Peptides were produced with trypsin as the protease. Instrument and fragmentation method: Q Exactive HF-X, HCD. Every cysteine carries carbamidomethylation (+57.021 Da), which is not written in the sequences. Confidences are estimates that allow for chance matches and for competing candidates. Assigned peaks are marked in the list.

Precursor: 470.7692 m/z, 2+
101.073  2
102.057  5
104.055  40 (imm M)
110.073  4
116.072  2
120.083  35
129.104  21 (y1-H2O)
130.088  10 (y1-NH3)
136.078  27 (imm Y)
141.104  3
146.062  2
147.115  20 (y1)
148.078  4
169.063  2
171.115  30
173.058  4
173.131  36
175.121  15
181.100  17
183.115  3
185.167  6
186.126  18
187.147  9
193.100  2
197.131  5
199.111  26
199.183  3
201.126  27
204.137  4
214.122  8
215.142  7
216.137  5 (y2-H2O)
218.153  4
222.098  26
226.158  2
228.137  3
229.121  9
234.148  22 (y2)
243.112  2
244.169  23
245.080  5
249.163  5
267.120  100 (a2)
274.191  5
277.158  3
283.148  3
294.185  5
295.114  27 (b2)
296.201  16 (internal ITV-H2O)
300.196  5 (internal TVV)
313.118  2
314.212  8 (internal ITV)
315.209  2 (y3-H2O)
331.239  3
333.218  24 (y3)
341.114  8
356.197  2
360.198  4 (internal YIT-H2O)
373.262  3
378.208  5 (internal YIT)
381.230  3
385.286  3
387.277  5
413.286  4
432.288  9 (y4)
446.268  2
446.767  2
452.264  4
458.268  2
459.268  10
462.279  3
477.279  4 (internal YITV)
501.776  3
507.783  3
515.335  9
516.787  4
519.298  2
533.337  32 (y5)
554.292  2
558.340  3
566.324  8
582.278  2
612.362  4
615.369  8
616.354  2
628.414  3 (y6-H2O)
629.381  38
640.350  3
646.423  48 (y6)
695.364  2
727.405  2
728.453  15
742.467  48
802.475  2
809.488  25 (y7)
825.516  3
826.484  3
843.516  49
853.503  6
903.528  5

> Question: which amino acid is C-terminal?
Lysine, written K.

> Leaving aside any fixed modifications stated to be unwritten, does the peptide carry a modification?
The answer is no.

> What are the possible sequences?
MYITVVSK (99%)
Probably co-isolated: PTINQLVR, charge 2, m/z 470.79; its peaks: y1 175.121, b2 199.111, y2 274.191, y3 387.277, y4 515.335, y5 629.381, y6 742.467, y7 843.516